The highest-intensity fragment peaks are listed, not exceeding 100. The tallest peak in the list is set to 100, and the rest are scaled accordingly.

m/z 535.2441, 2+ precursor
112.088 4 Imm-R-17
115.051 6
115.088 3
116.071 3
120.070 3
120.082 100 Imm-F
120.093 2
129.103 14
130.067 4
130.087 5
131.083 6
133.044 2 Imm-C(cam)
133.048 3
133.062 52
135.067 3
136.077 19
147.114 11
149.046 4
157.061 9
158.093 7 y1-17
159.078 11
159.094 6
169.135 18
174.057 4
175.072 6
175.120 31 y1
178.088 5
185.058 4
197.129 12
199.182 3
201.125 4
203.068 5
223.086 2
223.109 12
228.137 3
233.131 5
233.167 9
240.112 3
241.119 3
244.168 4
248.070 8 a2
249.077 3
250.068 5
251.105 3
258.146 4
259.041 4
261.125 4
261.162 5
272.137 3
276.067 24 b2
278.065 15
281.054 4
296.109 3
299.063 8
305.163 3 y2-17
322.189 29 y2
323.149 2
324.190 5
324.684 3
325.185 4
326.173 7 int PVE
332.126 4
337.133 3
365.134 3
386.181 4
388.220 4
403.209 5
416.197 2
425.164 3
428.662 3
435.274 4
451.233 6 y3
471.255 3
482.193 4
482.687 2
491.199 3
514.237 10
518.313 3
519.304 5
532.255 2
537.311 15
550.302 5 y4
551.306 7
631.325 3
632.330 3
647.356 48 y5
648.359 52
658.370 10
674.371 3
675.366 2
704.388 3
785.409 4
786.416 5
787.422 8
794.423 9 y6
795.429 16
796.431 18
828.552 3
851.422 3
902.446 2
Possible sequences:
1. DC(cam)FPVEFR (confidence 99%)
Modified residues: carbamidomethylation on C2
Calculated monoisotopic mass: 1068.4699 Da
Precursor mass error: +3.5 ppm
Explained intensity: 33%
Measured neutral mass: 1068.474 Da
Residues whose order the peaks leave open: D1-C2

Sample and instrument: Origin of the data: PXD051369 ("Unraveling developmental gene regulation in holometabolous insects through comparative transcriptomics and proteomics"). Taxon: Bombyx mori. Sample details: material: whole animal; time: egg, freshly laid (white); stage: egg. The protease used was trypsin. The fragmentation method was HCD, and the measurements were made on Orbitrap Exploris 480.